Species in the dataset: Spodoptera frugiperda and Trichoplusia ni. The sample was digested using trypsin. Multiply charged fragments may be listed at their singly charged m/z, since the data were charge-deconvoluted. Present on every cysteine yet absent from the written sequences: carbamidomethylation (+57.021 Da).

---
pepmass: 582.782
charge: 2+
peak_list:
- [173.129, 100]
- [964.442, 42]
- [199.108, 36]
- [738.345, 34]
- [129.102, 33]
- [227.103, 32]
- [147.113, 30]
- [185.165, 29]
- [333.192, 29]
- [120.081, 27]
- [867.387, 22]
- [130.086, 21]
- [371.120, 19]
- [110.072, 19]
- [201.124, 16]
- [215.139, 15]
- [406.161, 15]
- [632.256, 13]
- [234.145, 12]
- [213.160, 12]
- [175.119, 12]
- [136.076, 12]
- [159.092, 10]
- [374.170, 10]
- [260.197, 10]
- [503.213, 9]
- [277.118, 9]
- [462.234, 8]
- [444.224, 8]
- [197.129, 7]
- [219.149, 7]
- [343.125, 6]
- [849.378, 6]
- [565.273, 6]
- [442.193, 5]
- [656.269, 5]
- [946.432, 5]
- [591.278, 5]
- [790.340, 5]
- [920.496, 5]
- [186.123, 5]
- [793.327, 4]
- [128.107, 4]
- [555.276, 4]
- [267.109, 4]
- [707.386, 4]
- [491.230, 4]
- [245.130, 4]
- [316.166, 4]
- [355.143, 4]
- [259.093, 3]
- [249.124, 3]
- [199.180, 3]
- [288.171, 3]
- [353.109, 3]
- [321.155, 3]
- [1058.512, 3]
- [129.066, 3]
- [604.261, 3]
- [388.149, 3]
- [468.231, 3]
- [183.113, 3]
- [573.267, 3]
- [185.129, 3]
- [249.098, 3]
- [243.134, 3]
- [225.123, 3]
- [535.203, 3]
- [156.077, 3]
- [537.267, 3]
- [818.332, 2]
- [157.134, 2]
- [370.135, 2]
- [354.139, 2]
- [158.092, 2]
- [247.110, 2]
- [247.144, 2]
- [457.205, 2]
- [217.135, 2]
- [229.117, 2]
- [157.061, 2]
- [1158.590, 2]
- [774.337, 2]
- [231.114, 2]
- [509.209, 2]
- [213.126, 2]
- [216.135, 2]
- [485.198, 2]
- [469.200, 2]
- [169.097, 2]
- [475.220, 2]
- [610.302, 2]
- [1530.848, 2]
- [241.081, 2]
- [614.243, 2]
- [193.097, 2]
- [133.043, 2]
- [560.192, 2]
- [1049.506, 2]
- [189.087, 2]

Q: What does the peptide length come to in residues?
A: Residue count: 9.

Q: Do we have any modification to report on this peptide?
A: The answer is no.

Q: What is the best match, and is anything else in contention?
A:
* SLPEFEEWK (0.99)

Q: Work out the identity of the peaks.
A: imm(F) 120.081, y1-18 129.102, y1-17 130.086, y1 147.113, imm(W) 159.092, a2 173.129, b2-18 183.113, PE-28 internal 199.108, b2 201.124, PE internal 227.103, EE-18 internal 241.081, EF-28 internal 249.124, EE internal 259.093, EF internal 277.118, y2-17 316.166, y2 333.192, PEF internal 374.170, EFE-18 internal 388.149, EFE internal 406.161, y3-18 444.224, y3 462.234, PEFE internal 503.213, EFEE internal 535.203, y4-18 573.267, y4 591.278, PEFEE internal 632.256, y5 738.345, PEFEEW internal 818.332, y6-18 849.378, y6 867.387, y7-18 946.432, y7 964.442

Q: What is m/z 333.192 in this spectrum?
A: The signal at m/z 333.192 corresponds to y2, namely the last 2 residues (WK), charge 1+.

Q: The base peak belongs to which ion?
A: Identity of m/z 173.129: a2 - the first 2 residues (SL), charge 1+, minus CO.